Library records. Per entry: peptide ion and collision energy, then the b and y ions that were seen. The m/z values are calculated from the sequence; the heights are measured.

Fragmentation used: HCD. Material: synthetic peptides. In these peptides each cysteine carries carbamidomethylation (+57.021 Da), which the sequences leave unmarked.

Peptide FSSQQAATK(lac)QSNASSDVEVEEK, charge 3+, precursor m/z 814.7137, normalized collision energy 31
147.113	0.281 = y1
203.103	0.075 = y3²⁺
235.108	0.136 = b2
276.155	0.326 = y2
322.140	0.060 = b3
405.198	0.616 = y3
450.198	0.111 = b4
504.266	0.238 = y4
511.251	0.068 = b9²⁺
578.257	0.067 = b5
633.309	0.159 = y5
647.294	0.136 = y12²⁺
649.294	0.341 = b6
711.323	0.044 = y13²⁺
711.336	0.044 = b13²⁺
720.331	0.271 = b7
732.377	0.195 = y6
798.368	1.000 = b15²⁺
811.381	0.063 = y14²⁺
847.404	0.144 = y7
905.416	0.030 = b17²⁺
934.436	0.295 = y8
996.971	0.036 = y18²⁺
1021.468	0.822 = y9
1092.505	0.524 = y10
1149.553	0.034 = b10
1206.548	0.207 = y11
1293.580	0.118 = y12
1421.639	0.016 = y13
1421.666	0.016 = b13
1621.755	0.061 = y14

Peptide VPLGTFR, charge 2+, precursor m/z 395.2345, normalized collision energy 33
175.119	0.256 = y1
197.128	0.092 = b2
322.187	0.028 = y2
345.700	0.199 = y6²⁺
423.235	0.041 = y3
480.257	1.000 = y4
593.341	0.989 = y5
690.393	0.273 = y6

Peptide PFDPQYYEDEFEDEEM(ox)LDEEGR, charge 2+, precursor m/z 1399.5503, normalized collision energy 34
175.119	0.173 = y1
232.140	0.458 = y2
245.128	0.096 = b2
360.155	1.000 = b3
361.183	0.272 = y3
490.226	0.618 = y4
585.267	0.151 = b5
605.253	0.197 = y5
718.337	0.167 = y6
748.330	0.192 = b6
1123.457	0.146 = y9
1238.484	0.157 = y10
1367.527	0.118 = y11

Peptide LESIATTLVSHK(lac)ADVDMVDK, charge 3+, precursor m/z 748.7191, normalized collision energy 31
147.113	1.000 = y1
243.134	0.583 = b2
262.140	0.198 = y2
330.166	0.417 = b3
361.208	0.044 = y3
411.189	0.016 = y7²⁺
443.250	0.138 = b4
492.249	0.021 = y4
514.287	0.068 = b5
607.276	0.106 = y5
615.295	0.092 = y10²⁺
658.811	0.116 = y11²⁺
708.345	0.112 = y12²⁺
764.887	0.040 = y13²⁺
815.411	0.049 = y14²⁺
821.371	0.039 = y7
865.935	0.213 = y15²⁺
876.954	0.027 = b16²⁺
901.454	0.314 = y16²⁺
928.535	0.005 = b9
957.996	0.074 = y17²⁺
1001.512	0.233 = y18²⁺
1049.522	0.009 = b19²⁺
1066.033	0.028 = y19²⁺
1092.524	0.072 = y9
1229.583	0.016 = y10
1316.615	0.140 = y11
1415.683	0.064 = y12

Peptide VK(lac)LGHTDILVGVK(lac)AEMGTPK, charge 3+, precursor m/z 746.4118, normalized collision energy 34
147.113	0.777 = y1
244.166	0.718 = y2
300.192	0.283 = b2
345.213	0.139 = y3
402.235	0.101 = y4
412.219	0.613 = b7²⁺
468.761	0.389 = b8²⁺
533.275	0.210 = y5
662.318	0.362 = y6
733.355	0.789 = y7
823.431	0.471 = b7
933.471	0.649 = y8
936.515	0.939 = b8
1032.539	0.145 = y9
1049.599	0.737 = b9
1089.561	1.000 = y10
1148.667	0.260 = b10
1188.629	0.166 = y11
1205.689	0.336 = b11
1304.757	0.218 = b12

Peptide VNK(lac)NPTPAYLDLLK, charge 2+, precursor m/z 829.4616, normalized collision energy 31
147.113	0.377 = y1
214.119	1.000 = b2
260.197	0.179 = y2
373.281	0.083 = y3
412.219	0.032 = b7²⁺
414.235	0.454 = b3
418.250	0.018 = y7²⁺
466.776	0.081 = y8²⁺
488.308	0.170 = y4
528.278	0.147 = b4
585.811	0.058 = b10²⁺
601.392	0.090 = y5
625.330	0.043 = b5
726.378	0.021 = b6
764.455	0.046 = y6
835.492	0.059 = y7
894.468	0.051 = b8
932.545	0.438 = y8
1033.593	0.070 = y9
1130.646	0.644 = y10
1170.615	0.105 = b10
1244.688	0.225 = y11
1285.642	0.046 = b11
1398.726	0.015 = b12
1444.805	0.055 = y12

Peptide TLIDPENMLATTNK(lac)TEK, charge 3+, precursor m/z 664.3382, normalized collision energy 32
147.113	0.747 = y1
215.139	0.584 = b2
328.223	0.067 = b3
346.185	0.029 = y5²⁺
443.250	0.095 = b4
447.232	0.050 = y7²⁺
540.303	0.008 = b5
577.319	0.146 = y4
691.362	0.166 = y5
726.356	0.142 = y12²⁺
783.388	0.306 = b7
792.410	0.280 = y6
832.396	0.030 = y14²⁺
893.457	1.000 = y7
914.429	0.380 = b8
964.495	0.505 = y8
1077.579	0.035 = y9
1199.598	0.006 = b11
1208.619	0.006 = y10
1322.662	0.040 = y11

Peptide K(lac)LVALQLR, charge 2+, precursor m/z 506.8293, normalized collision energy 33
175.119	0.139 = y1
288.203	0.052 = y2
314.207	0.192 = b2
413.276	0.115 = b3
416.262	0.058 = y3
484.313	0.014 = b4
529.346	0.112 = y4
600.383	0.404 = y5
699.451	1.000 = y6
812.535	0.242 = y7

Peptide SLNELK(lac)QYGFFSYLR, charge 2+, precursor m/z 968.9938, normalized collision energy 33
175.119	0.845 = y1
201.123	0.193 = b2
288.203	0.103 = y2
315.166	0.173 = b3
444.209	0.295 = b4
451.266	0.103 = y3
538.298	0.205 = y4
557.293	0.121 = b5
685.367	0.222 = y5
757.409	0.031 = b6
832.435	0.138 = y6
868.936	0.020 = y13²⁺
889.457	0.752 = y7
1052.520	0.833 = y8
1180.579	1.000 = y9
1380.695	0.964 = y10
1493.779	0.302 = y11
1622.821	0.123 = y12
1736.864	0.026 = y13

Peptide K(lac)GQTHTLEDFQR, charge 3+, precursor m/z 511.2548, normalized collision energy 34
175.119	0.327 = y1
225.627	0.015 = y3²⁺
244.129	0.011 = b4²⁺
258.145	0.177 = b2
303.178	0.098 = y2
312.659	0.239 = b5²⁺
363.182	0.262 = b6²⁺
386.203	0.141 = b3
419.725	0.013 = b7²⁺
450.246	0.732 = y3
484.246	0.024 = b8²⁺
487.251	0.103 = b4
523.257	0.222 = y8²⁺
541.759	0.051 = b9²⁺
565.273	0.692 = y4
573.781	0.134 = y9²⁺
624.310	0.147 = b5
637.810	0.025 = y10²⁺
666.321	0.502 = y11²⁺
694.315	1.000 = y5
725.358	0.099 = b6
807.400	0.894 = y6
838.442	0.032 = b7
908.447	0.980 = y7
967.484	0.009 = b8
1045.506	0.210 = y8
1082.511	0.030 = b9
1146.554	0.107 = y9
1229.580	0.008 = b10